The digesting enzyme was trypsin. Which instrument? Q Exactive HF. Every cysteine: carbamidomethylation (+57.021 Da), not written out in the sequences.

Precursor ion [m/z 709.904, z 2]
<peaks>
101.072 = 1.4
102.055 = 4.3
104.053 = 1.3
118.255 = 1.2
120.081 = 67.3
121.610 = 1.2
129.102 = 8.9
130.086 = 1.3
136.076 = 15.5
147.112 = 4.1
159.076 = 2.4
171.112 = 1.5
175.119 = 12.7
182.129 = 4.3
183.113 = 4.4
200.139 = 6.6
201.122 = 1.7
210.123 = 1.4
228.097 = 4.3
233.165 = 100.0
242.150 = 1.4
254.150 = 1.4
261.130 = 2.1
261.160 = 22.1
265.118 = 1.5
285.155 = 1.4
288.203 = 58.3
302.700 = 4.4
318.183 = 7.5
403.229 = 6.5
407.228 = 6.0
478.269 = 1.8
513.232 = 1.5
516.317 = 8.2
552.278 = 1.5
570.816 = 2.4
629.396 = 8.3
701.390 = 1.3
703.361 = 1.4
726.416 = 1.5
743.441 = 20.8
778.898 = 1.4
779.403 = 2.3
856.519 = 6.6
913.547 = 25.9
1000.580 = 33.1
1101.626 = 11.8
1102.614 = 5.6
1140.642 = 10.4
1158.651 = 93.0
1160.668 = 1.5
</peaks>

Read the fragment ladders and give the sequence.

Taking the precursor at m/z 709.904 with its charge of 2+, we get a neutral mass of 1417.793 Da.

y ions in order from the C-terminus, measured from water plus a proton (19.018):
y1 175.119: +156.101 = R
y2 288.203: +113.084 = L/I
y3 403.229: +115.026 = D
y4 516.317: +113.088 = L/I
y5 629.396: +113.079 = L/I
y6 743.441: +114.045 = N
y7 856.519: +113.078 = L/I
y8 913.547: +57.028 = G
y9 1000.580: +87.033 = S
y10 1101.626: +101.046 = T
y11 1158.651: +57.025 = G
How far from the last y ion to MH+? 260.15 = a mass that would fit F + L/I

From a start of one proton (1.007), the b ions read from the N-terminal end:
b2 261.160: +260.153 = a mass that would fit F + L/I
b3 318.183: +57.023 = G

Result: <260.153>GTSGLNLLDLR, incomplete where a mass is shown. L = Leu or Ile.

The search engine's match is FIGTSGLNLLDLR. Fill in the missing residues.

260.153: FI, 260.152 by calculation
The whole peptide comes to 1417.793 Da, against 1417.793 measured.

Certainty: confident
Annotation: 120.081: imm. F; 159.076: int GT; 171.112: int IG; 175.119: y1; 233.165: a2; 261.160: b2; 285.155: int GLN; 288.203: y2; 318.183: b3; 403.229: y3; 516.317: y4; 570.816: y11-H2O 2+; 629.396: y5; 701.390: p-NH3 2+; 726.416: y6-NH3; 743.441: y6; 856.519: y7; 913.547: y8; 1000.580: y9; 1101.626: y10; 1140.642: y11-H2O; 1158.651: y11